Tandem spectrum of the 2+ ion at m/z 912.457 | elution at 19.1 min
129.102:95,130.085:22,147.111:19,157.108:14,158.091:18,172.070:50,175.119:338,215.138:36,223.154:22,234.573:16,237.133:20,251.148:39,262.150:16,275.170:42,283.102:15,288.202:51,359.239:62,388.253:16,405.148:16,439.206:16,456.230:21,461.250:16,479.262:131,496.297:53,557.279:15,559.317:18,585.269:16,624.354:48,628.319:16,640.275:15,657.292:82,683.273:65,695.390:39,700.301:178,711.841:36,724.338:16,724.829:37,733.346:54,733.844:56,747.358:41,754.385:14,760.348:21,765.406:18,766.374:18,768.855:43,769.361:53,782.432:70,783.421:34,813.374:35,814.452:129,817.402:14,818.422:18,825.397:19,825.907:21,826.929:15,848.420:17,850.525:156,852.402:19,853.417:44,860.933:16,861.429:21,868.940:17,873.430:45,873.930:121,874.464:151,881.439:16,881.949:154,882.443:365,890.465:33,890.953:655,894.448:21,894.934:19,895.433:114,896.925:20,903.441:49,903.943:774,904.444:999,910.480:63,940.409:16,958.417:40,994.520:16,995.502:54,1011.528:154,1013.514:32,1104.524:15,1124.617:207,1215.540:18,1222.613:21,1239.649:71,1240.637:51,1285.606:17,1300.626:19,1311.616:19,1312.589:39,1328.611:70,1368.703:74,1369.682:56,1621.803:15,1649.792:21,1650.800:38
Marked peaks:
mz,ion
175.119,y1 +R
288.202,y2 +L
359.239,y3 +A
496.297,y4 +H
624.354,y5 +Q
695.390,y6 +A
782.432,y7 +S
910.480,y8 +Q
1011.528,y9 +T
1124.617,y10 +I
1239.649,y11 +D
1368.703,y12 +E
826.929,y14++ +QR
172.070,b1 +(carb)-Q
456.230,b3 +QR
585.269,b4 +E
700.301,b5 +D
813.374,b6 +I
1328.611,b11
733.346,b12++ +H
768.855,b13++ +A
1649.792,b14 +L
825.397,b14++
157.108,y1-H2O
158.091,y1-NH3
765.406,y7-NH3
994.520,y9-NH3
1222.613,y11-NH3
754.385,y13-NH3++
818.422,y14-NH3++
283.102,b2-NH3
439.206,b3-NH3
683.273,b5-NH3
724.338,b12-H2O++
724.829,b12-NH3++
760.348,b13-NH3++
557.279,a4
1300.626,a11
1621.803,a14
903.441,prec-H2O++
903.943,prec-NH3++
733.844,b12++ iso1
769.361,b13++ iso1
904.444,prec-NH3++ iso1
1650.800,b14 iso1
Possible peptides:
#1 (carb)-QQREDITQSAQHALR: 99%
Protein match: Interleukin enhancer-binding factor 3 (ILF3, Q12906); Species: Homo sapiens; Residues whose order the peaks leave open: Q2-R3

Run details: Organism of origin: Homo sapiens. Sample conditions: material: lung tissue; clinical group: lung squamous cell carcinoma tumor; method: label-free LC-MS/MS, Q Exactive, basic reversed-phase fractionation; fraction: bRPLC fraction 08. Cleavage enzyme: trypsin. Fragmented using HCD.